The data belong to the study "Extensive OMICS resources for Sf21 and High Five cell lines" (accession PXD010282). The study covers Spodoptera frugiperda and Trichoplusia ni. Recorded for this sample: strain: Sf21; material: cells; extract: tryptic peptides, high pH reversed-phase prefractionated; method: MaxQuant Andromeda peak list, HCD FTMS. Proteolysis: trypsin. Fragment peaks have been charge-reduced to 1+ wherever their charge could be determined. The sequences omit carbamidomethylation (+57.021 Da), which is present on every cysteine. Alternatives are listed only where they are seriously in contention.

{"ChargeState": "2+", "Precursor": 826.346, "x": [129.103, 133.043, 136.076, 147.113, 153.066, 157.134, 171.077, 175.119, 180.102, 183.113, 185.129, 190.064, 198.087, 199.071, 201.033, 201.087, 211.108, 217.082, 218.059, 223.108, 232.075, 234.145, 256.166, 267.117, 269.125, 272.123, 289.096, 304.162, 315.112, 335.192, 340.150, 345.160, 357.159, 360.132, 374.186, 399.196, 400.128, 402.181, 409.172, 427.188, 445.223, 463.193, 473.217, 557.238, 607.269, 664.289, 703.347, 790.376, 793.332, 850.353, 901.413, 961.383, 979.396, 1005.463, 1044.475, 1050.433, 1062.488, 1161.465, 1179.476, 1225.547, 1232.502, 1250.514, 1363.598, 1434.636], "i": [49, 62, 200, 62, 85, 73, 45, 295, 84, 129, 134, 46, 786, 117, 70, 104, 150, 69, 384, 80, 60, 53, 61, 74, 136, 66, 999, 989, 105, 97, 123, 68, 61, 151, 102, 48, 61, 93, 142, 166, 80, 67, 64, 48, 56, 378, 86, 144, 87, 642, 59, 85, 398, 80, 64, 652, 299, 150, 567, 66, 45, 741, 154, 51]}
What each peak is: imm. C(cam) = 133.043, internal AL-CO = 157.134, y_1 = 175.119, internal AL = 185.129, a_2 = 190.064, internal TD-H2O = 199.071, internal AE = 201.087, internal TD = 217.082, b_2 = 218.059, internal CA = 232.075, internal ALA = 256.166, internal AEA = 272.123, b_3 = 289.096, y_2 = 304.162, internal CAL = 345.160, a_4 = 374.186, b_4 = 402.181, a_5 = 445.223, b_5 = 473.217, y_5 = 607.269, y_6 = 664.289, y_7 = 793.332, y_8 = 850.353, y_9-H2O = 961.383, y_9 = 979.396, y_10 = 1050.433, y_11-H2O = 1161.465, y_11 = 1179.476, y_12-H2O = 1232.502, y_12 = 1250.514, y_13 = 1363.598, y_14 = 1434.636
Candidate sequences: {"GCALAEAEGEGSTDER": 0.99}
Modifications: only the fixed ones
Calculated mass: 1650.6791 Da
Backbone bonds with an ion: 12 of 15
Neutral mass: 1650.677 Da